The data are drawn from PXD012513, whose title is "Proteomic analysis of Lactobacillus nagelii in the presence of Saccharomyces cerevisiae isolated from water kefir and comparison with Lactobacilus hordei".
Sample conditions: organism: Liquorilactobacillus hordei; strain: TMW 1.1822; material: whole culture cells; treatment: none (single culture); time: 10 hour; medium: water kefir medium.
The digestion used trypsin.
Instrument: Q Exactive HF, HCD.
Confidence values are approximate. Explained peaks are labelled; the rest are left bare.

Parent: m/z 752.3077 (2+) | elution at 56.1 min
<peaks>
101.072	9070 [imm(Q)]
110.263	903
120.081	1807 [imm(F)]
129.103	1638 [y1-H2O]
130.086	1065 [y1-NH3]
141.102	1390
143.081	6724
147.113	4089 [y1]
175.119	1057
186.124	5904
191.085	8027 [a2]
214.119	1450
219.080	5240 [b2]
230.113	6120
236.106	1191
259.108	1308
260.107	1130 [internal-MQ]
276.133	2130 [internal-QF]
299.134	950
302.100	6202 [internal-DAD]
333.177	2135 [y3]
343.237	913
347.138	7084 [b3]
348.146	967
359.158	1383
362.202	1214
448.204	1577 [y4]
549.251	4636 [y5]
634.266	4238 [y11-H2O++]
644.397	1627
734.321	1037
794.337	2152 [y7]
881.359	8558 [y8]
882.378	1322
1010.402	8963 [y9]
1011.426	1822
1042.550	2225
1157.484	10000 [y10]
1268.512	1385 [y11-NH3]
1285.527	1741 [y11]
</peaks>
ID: SMQFESNMTDADK [near certain]
Modified residues: none
Monoisotopic mass: 1502.6017 Da
Precursor mass error: -0.6 ppm
Protein: ABC-2 type transporter transmembrane domain-containing protein (BSQ49_10225, A0A3Q8CML1)
Organism: Liquorilactobacillus hordei
Neutral mass: 1502.601 Da